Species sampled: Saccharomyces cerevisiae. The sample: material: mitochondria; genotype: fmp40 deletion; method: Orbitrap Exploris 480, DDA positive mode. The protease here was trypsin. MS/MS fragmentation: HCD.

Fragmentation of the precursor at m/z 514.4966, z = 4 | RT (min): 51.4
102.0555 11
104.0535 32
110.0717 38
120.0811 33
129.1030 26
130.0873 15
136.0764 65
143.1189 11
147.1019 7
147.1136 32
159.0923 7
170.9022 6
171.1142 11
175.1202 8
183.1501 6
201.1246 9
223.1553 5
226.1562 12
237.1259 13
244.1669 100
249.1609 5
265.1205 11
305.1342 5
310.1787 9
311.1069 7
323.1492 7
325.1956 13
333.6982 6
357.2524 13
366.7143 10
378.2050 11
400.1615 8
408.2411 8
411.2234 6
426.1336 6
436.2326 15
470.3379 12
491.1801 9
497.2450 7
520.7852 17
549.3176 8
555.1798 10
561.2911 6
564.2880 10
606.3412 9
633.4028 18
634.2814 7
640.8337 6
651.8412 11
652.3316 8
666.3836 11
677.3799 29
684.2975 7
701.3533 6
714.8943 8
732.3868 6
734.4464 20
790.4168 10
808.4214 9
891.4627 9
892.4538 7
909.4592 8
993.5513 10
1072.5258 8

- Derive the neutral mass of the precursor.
  2053.957 Da [(m/z − 1.00728) × 4].

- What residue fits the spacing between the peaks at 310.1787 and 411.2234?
  That is a gap of 101.0447, so it matches threonine (T) (residue mass 101.0477).

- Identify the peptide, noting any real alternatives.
    M[Oxidation]YDEVVFDHLHEITYK	99%

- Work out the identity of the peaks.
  {"y(1)": 147.1136, "y(2)": 310.1787, "y(3)": 411.2234, "y(6)": 790.4168, "y(8)(2+)": 520.7852, "y(10)(2+)": 651.8412, "y(11)(2+)": 701.3533, "b(2)": 311.1069, "b(3)": 426.1336, "b(4)": 555.1798, "y(1)-H2O": 129.1030, "y(1)-NH3": 130.0873, "b(4)-CH4SO": 491.1801, "internal ITY": 378.2050, "internal FDH": 400.1615, "immonium E": 102.0555, "immonium M": 104.0535, "immonium H": 110.0717, "immonium F": 120.0811, "immonium Y": 136.0764}
Probably co-isolated: LGQHIGAMTYLLPK, 3+, precursor 514.62. Ions: b(2) 171.1142, y(2) 244.1669, y(3) 357.2524, b(4) 436.2326, y(4) 470.3379, b(5) 549.3176, b(6) 606.3412, y(5) 633.4028, b(7) 677.3799, y(6) 734.4464, b(8) 808.4214, y(9) 993.5513, b(10) 1072.5258